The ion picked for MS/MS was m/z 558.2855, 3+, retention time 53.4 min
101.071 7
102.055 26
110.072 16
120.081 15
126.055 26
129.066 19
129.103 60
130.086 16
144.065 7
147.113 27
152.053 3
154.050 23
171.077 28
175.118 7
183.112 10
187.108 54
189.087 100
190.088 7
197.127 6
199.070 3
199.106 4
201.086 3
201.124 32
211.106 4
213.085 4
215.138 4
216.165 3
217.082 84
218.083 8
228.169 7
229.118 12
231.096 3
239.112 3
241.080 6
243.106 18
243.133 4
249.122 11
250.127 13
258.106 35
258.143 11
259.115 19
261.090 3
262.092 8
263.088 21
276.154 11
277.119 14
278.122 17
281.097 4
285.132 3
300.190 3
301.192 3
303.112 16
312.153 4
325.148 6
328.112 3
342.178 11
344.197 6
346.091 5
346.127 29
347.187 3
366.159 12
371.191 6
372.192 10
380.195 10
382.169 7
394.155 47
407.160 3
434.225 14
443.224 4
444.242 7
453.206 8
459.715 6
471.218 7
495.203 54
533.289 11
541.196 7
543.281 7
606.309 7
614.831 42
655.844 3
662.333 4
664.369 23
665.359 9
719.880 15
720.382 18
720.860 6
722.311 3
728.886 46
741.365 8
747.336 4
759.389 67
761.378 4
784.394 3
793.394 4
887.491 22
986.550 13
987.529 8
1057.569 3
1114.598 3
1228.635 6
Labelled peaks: int GA-CO = 101.071, imm. E = 102.055, int GA = 129.066, y1-H2O = 129.103, y1-NH3 = 130.086, y1 = 147.113, int VS = 187.108, a2 = 189.087, b2-H2O = 199.070, int AE = 201.086, int EV-CO = 201.124, int EV-H2O = 211.106, b2 = 217.082, b2 isotope = 218.083, int VK = 228.169, int EV = 229.118, int NGA = 243.106, y2-H2O = 258.143, y2 = 276.154, b3-H2O = 328.112, int VNGA = 342.178, b3 = 346.127, y3 = 347.187, y7-H2O 2+ = 371.191, y7 2+ = 380.195, y4 = 434.225, y8 2+ = 444.242, y5 = 533.289, y12-NH3 2+ = 606.309, y12 2+ = 614.831, y13-NH3 2+ = 655.844, y6 = 662.333, y13 2+ = 664.369, y14-H2O 2+ = 719.880, y14-NH3 2+ = 720.382, y14 2+ = 728.886, y7-H2O = 741.365, y7 = 759.389, y15-H2O 2+ = 784.394, y15 2+ = 793.394, y8 = 887.491, y9 = 986.550, y10 = 1057.569, y11 = 1114.598, y12 = 1228.635
Possible identities: {"SEEVNGAVKPEVSAEK": "99%"}
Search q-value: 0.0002
Protein's organism: Gallus gallus
Precursor neutral mass: 1671.835 Da
Residues the ladder does not order: none

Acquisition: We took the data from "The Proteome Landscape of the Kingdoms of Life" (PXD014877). Experimental condition: organism: Gallus gallus; fraction: high-pH fraction 7. The digest was prepared with trypsin. MS2 spectra: HCD, acquired on Q Exactive.